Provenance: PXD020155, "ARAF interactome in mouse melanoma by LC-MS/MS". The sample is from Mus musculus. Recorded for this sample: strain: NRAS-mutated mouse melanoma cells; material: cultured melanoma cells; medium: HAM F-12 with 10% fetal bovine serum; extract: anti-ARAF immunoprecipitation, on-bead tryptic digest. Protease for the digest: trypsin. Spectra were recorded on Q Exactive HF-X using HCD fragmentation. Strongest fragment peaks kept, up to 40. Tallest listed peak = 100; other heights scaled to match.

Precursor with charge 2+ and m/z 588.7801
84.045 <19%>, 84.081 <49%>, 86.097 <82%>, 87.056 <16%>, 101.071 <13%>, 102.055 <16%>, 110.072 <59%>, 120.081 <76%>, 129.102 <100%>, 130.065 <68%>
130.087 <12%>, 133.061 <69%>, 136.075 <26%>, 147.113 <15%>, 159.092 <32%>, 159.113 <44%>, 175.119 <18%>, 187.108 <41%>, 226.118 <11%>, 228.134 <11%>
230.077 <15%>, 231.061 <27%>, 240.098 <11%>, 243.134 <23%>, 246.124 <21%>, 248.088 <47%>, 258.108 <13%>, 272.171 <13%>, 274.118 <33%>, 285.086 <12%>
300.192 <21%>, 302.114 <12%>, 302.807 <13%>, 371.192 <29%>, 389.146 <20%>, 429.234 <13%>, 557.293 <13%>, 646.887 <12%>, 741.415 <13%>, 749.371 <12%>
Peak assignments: 84.045 [immonium E-H2O]; 86.097 [immonium L/I]; 87.056 [immonium N]; 101.071 [immonium Q]; 102.055 [immonium E]; 133.061 [y1]; 159.092 [immonium W]; 159.113 [a2]; 187.108 [b2]; 230.077 [y2-H2O]; 231.061 [y2-NH3]; 248.088 [y2]; 300.192 [b3]; 371.192 [internal IEQ]; 389.146 [internal SWD]; 429.234 [b4]; 557.293 [b5]
Proposed sequence: SVIEQVSWDN (99%)
Matched intensity: 45% | Cleavages seen: 6 of 9 | Protein match: Myosin phosphatase Rho-interacting protein (Mprip, P97434) | Protein positions: 1015-1024 | Order not shown by the fragments: S1-V2, V6-W8